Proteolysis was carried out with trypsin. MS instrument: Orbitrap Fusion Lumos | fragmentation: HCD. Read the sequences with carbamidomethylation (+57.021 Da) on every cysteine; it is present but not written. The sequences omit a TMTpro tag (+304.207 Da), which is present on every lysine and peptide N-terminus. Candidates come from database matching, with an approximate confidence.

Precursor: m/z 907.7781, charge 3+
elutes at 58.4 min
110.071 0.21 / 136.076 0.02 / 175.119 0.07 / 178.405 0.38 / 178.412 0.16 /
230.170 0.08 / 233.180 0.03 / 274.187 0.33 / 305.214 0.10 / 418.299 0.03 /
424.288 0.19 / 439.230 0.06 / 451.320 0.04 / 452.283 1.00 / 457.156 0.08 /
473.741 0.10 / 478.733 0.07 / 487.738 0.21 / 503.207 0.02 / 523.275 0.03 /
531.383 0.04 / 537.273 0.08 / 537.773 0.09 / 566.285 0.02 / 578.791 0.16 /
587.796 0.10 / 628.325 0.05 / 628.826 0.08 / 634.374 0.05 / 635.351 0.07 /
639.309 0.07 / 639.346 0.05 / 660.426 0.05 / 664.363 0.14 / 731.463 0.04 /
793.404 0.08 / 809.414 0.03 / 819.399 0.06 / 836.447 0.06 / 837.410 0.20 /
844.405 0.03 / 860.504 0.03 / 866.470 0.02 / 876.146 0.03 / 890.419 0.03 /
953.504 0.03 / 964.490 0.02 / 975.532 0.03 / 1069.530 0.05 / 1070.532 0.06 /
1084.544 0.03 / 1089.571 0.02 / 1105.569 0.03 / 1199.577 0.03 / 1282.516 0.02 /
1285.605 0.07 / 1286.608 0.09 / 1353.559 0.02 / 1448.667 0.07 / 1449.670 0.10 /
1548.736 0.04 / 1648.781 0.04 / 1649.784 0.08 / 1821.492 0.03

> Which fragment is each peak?
175.119 [y1] | 274.187 [y2] | 635.351 [y5] | 1069.530 [y9] | 1285.605 [y11] | 1448.667 [y12] | 1648.781 [y14] | 639.309 [b3] | 837.410 [b5] | 487.738 [b6^2+] | 537.273 [b7^2+] | 587.796 [b8^2+] | 819.399 [b5-H2O] | 478.733 [b6-H2O^2+] | 578.791 [b8-H2O^2+] | 628.325 [b9-H2O^2+] | 809.414 [a5] | 439.230 [internal THVT] | 110.071 [Imm-H] | 136.076 [Imm-Y] | 305.214 [cleaved tag] | 537.773 [b7^2+ 13C] | 1070.532 [y9 13C] | 1286.608 [y11 13C] | 1449.670 [y12 13C]

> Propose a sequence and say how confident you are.
1) SCSPTHVTVYSEYGVDVFDVR | 99%

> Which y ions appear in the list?
y1, y2, y5, y9, y11, y12 and y14.

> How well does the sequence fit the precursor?
By calculation the m/z is 907.7765, which means an error of +1.8 ppm.

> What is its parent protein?
Serine/threonine-protein kinase MRCK beta (CDC42BPB, Q9Y5S2), residues 1470 to 1490.

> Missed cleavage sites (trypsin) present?
No missed sites.